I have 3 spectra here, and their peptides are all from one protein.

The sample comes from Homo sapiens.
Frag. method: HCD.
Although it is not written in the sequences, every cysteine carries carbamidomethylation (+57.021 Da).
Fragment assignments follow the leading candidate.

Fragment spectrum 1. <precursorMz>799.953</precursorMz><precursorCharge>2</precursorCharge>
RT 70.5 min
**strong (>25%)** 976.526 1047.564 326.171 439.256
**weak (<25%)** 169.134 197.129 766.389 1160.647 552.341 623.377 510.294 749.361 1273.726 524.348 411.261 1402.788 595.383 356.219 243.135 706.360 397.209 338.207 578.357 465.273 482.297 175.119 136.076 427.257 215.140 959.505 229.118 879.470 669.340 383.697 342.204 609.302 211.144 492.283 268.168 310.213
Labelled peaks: 175.12: y1+ +R; 669.34: y5+; 766.39: y6+ +P; 879.47: y7+ +L; 976.53: y8+ +P; 1047.56: y9+ +A; 1160.65: y10+ +L; 1273.73: y11+ +L; 197.13: b2+ +PV; 326.17: b3+ +E; 439.26: b4+ +L; 552.34: b5+ +L; 623.38: b6+ +A; 749.36: y6-NH3+; 959.51: y8-NH3+; 169.13: a2+; 411.26: a4+; 524.35: a5+; 595.38: a6+; 211.14: int PL; 215.14: int EL-CO; 229.12: int VE; 243.14: int EL; 338.21: int ELL-H2O; 342.20: int VEL; 356.22: int ELL; 427.26: int ELLA; 136.08: immonium Y
Assignment: PVELLAPLPPYFSR
Probability correct: 99%

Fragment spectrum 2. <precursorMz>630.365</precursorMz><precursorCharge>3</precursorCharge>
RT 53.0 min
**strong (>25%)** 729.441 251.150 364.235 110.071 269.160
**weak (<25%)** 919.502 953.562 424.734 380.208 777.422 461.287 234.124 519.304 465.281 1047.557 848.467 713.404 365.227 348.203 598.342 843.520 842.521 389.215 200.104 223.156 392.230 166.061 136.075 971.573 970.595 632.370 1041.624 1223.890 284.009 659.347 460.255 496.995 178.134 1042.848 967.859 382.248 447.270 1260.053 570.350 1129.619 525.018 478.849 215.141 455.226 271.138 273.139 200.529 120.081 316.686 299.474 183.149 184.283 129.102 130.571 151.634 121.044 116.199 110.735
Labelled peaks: 269.16: y2+ +HL; 382.25: y3+ +L; 519.30: y4+ +H; 729.44: y6+ +PL; 365.23: y6++; 842.52: y7+ +L; 970.60: y8+ +Q; 1041.62: y9+ +A; 251.15: b2+ +LH; 364.24: b3+ +L; 465.28: b4+ +T; 777.42: b7+ +PSQ; 389.22: b7++; 848.47: b8+ +A; 424.73: b8++; 919.50: b9+ +A; 460.26: b9++; 1047.56: b10+ +Q; 953.56: y8-NH3+; 447.27: b4-H2O+; 380.21: b7-H2O++; 223.16: a2+; 200.10: int QA; 271.14: int QAA; 348.20: int PLH; 455.23: int PSQAA; 461.29: int LPLH; 598.34: int PLHLH; 110.07: immonium H; 843.52: y7+ iso1
Assignment: LHLTPSQAAQLPLHLHL
Probability correct: 99%

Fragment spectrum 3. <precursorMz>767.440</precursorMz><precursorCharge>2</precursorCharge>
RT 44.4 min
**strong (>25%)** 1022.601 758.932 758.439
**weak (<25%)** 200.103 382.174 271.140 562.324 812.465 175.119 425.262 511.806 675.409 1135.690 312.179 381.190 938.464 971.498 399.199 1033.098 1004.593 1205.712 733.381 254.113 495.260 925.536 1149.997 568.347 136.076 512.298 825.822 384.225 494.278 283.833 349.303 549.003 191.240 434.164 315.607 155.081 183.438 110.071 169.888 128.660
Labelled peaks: 175.12: y1+ +R; 312.18: y2+ +H; 425.26: y3+ +L; 562.32: y4+ +H; 675.41: y5+ +L; 812.47: y6+ +H; 1022.60: y8+ +PL; 511.81: y8++; 1135.69: y9+ +L; 568.35: y9++; 200.10: b2+ +QA; 271.14: b3+ +A; 399.20: b4+ +Q; 254.11: b3-NH3+; 381.19: b4-H2O+; 382.17: b4-NH3+; 494.28: b5-H2O+; 495.26: b5-NH3+; 758.44: precursor-H2O++; 758.93: precursor-NH3++; 384.23: int AAQL; 110.07: immonium H
Assignment: QAAQLPLHLHLHR
Probability correct: 99%

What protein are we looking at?
Mitochondrial mRNA pseudouridine synthase RPUSD3 (RPUSD3, Q6P087).

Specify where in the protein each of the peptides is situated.
LHLTPSQAAQLPLHLHL (298-314), QAAQLPLHLHLHR (304-316), PVELLAPLPPYFSR (328-341).

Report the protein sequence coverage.
The peptides include 33 of the 351 residues of the protein (9%).